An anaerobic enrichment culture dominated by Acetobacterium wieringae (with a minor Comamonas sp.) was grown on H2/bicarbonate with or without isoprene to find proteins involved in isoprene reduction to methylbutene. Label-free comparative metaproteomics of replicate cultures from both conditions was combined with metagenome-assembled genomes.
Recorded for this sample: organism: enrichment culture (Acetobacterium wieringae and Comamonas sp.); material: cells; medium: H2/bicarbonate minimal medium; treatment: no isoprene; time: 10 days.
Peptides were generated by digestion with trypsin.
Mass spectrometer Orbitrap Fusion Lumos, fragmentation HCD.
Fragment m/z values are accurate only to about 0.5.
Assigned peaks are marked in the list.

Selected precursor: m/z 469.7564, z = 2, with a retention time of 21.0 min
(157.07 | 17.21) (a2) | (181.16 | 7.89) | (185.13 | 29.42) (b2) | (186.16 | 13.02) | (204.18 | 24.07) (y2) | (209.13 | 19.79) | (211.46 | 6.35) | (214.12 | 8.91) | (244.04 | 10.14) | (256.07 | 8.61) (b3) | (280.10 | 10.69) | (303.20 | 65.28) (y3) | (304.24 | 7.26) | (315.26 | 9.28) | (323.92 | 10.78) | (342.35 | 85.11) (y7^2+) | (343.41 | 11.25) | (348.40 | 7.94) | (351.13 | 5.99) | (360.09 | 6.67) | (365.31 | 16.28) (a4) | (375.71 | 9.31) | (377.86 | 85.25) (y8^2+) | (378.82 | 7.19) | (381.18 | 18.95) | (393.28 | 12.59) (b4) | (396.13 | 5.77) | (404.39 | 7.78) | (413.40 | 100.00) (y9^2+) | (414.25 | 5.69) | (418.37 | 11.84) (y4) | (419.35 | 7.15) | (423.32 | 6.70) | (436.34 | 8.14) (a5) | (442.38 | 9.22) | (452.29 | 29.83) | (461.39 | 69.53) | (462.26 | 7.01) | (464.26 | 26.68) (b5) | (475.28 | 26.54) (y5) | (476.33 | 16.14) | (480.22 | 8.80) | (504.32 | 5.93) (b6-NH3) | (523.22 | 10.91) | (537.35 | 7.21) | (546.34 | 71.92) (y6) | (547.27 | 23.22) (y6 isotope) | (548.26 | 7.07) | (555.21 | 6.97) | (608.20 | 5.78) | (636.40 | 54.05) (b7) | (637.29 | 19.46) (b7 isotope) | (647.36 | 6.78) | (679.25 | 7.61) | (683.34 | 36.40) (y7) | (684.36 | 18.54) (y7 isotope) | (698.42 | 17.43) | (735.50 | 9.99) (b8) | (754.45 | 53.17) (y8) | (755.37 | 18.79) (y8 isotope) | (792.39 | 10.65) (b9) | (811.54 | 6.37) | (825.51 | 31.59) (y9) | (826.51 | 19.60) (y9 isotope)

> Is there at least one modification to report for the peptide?
No, nothing to report.

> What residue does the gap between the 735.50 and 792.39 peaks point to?
A gap of 56.89 fits glycine (G), residue mass 57.02.

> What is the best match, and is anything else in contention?
IAAHAGDVGK, probability 0.99

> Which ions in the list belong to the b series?
b2, b3, b4, b5, b7, b8 and b9.

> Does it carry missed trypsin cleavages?
Count: 0.